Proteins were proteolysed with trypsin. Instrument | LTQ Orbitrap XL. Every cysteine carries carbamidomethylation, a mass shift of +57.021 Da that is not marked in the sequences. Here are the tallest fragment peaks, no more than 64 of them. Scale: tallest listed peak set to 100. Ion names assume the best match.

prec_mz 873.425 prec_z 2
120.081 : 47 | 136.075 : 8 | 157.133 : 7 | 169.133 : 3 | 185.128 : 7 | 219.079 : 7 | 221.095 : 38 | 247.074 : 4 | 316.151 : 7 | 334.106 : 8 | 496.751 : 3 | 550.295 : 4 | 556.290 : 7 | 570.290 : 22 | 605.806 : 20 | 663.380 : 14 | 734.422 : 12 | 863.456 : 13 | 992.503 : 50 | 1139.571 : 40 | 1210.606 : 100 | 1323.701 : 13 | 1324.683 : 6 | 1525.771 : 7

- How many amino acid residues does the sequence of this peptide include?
  Peptide length = 16 residues.

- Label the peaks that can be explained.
  b11 1210.606
b9 992.503
Imm-F 120.081
b10 1139.571
y2 221.095
b10^2 570.290
b11^2 605.806
b6 663.380
b8 863.456
b12 1323.701
b7 734.422
int SDM 334.106
int DM-CO 219.079
b2 185.128
a2 157.133
int ISD 316.151
int DM 247.074
b5 550.295
b9^2 496.751

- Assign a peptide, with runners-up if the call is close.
  - ALIDHLAEEFAISDMA	confident, 99%

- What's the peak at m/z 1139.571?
  The signal at m/z 1139.571 corresponds to b10, namely the first 10 residues (ALIDHLAEEF), charge 1+.

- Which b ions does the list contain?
  b2, b5, b6, b7, b8, b9, b10, b11 and b12.

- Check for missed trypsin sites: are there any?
  There are none.

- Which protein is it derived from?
  Transcriptional regulator, LysR family (PP_5249, Q88CD2), residues 288 to 303.